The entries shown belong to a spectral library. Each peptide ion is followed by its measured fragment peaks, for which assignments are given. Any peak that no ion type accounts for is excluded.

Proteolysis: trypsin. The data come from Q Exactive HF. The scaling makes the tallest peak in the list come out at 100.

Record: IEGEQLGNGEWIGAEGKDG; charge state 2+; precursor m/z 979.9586
<peak mz="159.091" i="26"/> <imm W>
<peak mz="215.139" i="49"/> <a2>
<peak mz="240.098" i="14"/> <int(GAE-H2O)>
<peak mz="242.150" i="21"/> <int(IGA)>
<peak mz="243.134" i="55"/> <b2>
<peak mz="258.108" i="35"/> <int(GAE)>
<peak mz="297.121" i="11"/> <int(GEQ-H2O)>
<peak mz="300.155" i="37"/> <b3>
<peak mz="301.152" i="16"/> <y3-H2O>
<peak mz="315.130" i="47"/> <int(GEQ)>
<peak mz="319.159" i="12"/> <y3>
<peak mz="376.182" i="38"/> <y4>
<peak mz="429.200" i="21"/> <b4>
<peak mz="487.215" i="15"/> <y5-H2O>
<peak mz="505.227" i="25"/> <y5>
<peak mz="557.256" i="20"/> <b5>
<peak mz="558.255" i="32"/> <y6-H2O>
<peak mz="576.262" i="19"/> <y6>
<peak mz="633.284" i="100"/> <y7>
<peak mz="746.363" i="28"/> <y8>
<peak mz="932.429" i="13"/> <y9>
<peak mz="1118.517" i="15"/> <y11>
<peak mz="1289.573" i="23"/> <y13>
<peak mz="1402.665" i="20"/> <y14>
Certainty: 99%

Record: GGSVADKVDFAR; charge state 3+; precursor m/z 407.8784
<peak mz="120.081" i="23"/> <imm F>
<peak mz="158.092" i="10"/> <y1-NH3>
<peak mz="175.119" i="38"/> <y1>
<peak mz="184.072" i="12"/> <b3-H2O>
<peak mz="202.082" i="9"/> <b3>
<peak mz="226.119" i="45"/> <int(GSV-H2O)>
<peak mz="229.129" i="8"/> <y2-NH3>
<peak mz="244.129" i="18"/> <int(GSV)>
<peak mz="246.156" i="10"/> <y2>
<peak mz="393.224" i="71"/> <y3>
<peak mz="414.234" i="10"/> <int(VADK)>
<peak mz="461.245" i="9"/> <y8^2>
<peak mz="508.252" i="100"/> <y4>
<peak mz="607.320" i="88"/> <y5>
<peak mz="735.414" i="22"/> <y6>
<peak mz="850.441" i="14"/> <y7>
<peak mz="921.474" i="12"/> <y8>
Certainty: 99%

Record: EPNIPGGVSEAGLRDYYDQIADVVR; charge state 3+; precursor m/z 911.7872
<peak mz="136.075" i="2"/> <imm Y>
<peak mz="155.081" i="3"/> <int(PG)>
<peak mz="175.119" i="15"/> <y1>
<peak mz="199.108" i="4"/> <a2>
<peak mz="209.092" i="18"/> <b2-H2O>
<peak mz="212.103" i="16"/> <int(PN)>
<peak mz="214.119" i="3"/> <int(GGV)>
<peak mz="227.103" i="8"/> <b2>
<peak mz="257.160" i="2"/> <y2-NH3>
<peak mz="274.187" i="2"/> <y2>
<peak mz="311.172" i="5"/> <int(PGGV)>
<peak mz="323.135" i="100"/> <b3-H2O>
<peak mz="325.188" i="3"/> <int(PNI)>
<peak mz="341.146" i="15"/> <b3>
<peak mz="373.256" i="28"/> <y3>
<peak mz="426.235" i="5"/> <a4>
<peak mz="436.216" i="3"/> <b4-H2O>
<peak mz="454.231" i="4"/> <b4>
<peak mz="488.285" i="3"/> <y4>
<peak mz="559.323" i="3"/> <y5>
<peak mz="672.409" i="2"/> <y6>
<peak mz="782.453" i="2"/> <y7-H2O>
<peak mz="783.444" i="4"/> <y7-NH3>
<peak mz="800.465" i="22"/> <y7>
<peak mz="877.448" i="5"/> <y15^2>
<peak mz="915.491" i="2"/> <y8>
<peak mz="985.485" i="4"/> <y17^2>
<peak mz="1063.528" i="2"/> <y19^2>
<peak mz="1078.548" i="2"/> <y9>
<peak mz="1092.037" i="7"/> <y20^2>
<peak mz="1131.562" i="3"/> <y21-H2O^2>
<peak mz="1132.061" i="4"/> <y21-NH3^2>
<peak mz="1140.573" i="50"/> <y21^2>
<peak mz="1241.617" i="5"/> <y10>
<peak mz="1356.634" i="2"/> <y11>
Certainty: 99%

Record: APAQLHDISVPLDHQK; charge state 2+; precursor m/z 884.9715
<peak mz="129.102" i="65"/> <y1-H2O>
<peak mz="130.087" i="11"/> <y1-NH3>
<peak mz="141.102" i="28"/> <a2>
<peak mz="169.097" i="29"/> <b2>
<peak mz="201.124" i="12"/> <int(IS)>
<peak mz="222.123" i="21"/> <b3-H2O>
<peak mz="240.134" i="37"/> <b3>
<peak mz="251.152" i="11"/> <int(LH)>
<peak mz="253.094" i="25"/> <int(HD)>
<peak mz="257.161" i="30"/> <y2-H2O>
<peak mz="258.145" i="36"/> <y2-NH3>
<peak mz="266.124" i="24"/> <int(HQ)>
<peak mz="275.172" i="20"/> <y2>
<peak mz="297.156" i="45"/> <int(PAQ)>
<peak mz="326.172" i="15"/> <int(PLD)>
<peak mz="366.177" i="15"/> <int(LHD)>
<peak mz="368.192" i="37"/> <b4>
<peak mz="381.153" i="15"/> <int(DHQ)>
<peak mz="412.232" i="49"/> <y3>
<peak mz="481.274" i="15"/> <b5>
<peak mz="591.288" i="30"/> <int(PLDHQ)>
<peak mz="618.338" i="18"/> <b6>
<peak mz="720.373" i="15"/> <y6-NH3>
<peak mz="733.367" i="22"/> <b7>
<peak mz="737.393" i="100"/> <y6>
<peak mz="836.466" i="13"/> <y7>
<peak mz="846.445" i="28"/> <b8>
<peak mz="915.461" i="19"/> <b9-H2O>
<peak mz="923.484" i="20"/> <y8>
<peak mz="1014.530" i="21"/> <b10-H2O>
<peak mz="1015.518" i="16"/> <b10-NH3>
<peak mz="1032.535" i="22"/> <b10>
Certainty: 99%

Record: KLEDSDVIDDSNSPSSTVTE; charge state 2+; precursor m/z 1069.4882
<peak mz="130.050" i="10"/> <y1-H2O>
<peak mz="148.061" i="25"/> <y1>
<peak mz="157.097" i="22"/> <int(SP-CO)>
<peak mz="167.081" i="19"/> <int(SP-H2O)>
<peak mz="173.128" i="22"/> <int(TV-CO)>
<peak mz="185.092" i="53"/> <int(SP)>
<peak mz="201.123" i="36"/> <int(TV)>
<peak mz="231.097" i="22"/> <y2-H2O>
<peak mz="249.108" i="100"/> <y2>
<peak mz="254.113" i="42"/> <int(SPS-H2O)>
<peak mz="272.124" i="18"/> <int(SPS)>
<peak mz="318.095" i="14"/> <int(DSD)>
<peak mz="371.230" i="16"/> <b3>
<peak mz="373.173" i="22"/> <int(PSST)>
<peak mz="417.159" i="16"/> <int(DSDV)>
<peak mz="486.255" i="22"/> <b4>
<peak mz="555.279" i="20"/> <b5-H2O>
<peak mz="573.287" i="13"/> <b5>
<peak mz="670.307" i="13"/> <b6-H2O>
<peak mz="688.315" i="48"/> <b6>
<peak mz="720.341" i="29"/> <y7>
<peak mz="759.386" i="26"/> <a7>
<peak mz="769.369" i="13"/> <b7-H2O>
<peak mz="787.383" i="68"/> <b7>
<peak mz="872.473" i="15"/> <a8>
<peak mz="900.471" i="71"/> <b8>
<peak mz="1015.486" i="25"/> <b9>
<peak mz="1130.514" i="20"/> <b10>
<peak mz="1217.551" i="15"/> <b11>
<peak mz="1331.583" i="10"/> <b12>
<peak mz="1400.606" i="16"/> <b13-H2O>
<peak mz="1401.603" i="17"/> <b13-NH3>
Certainty: 99%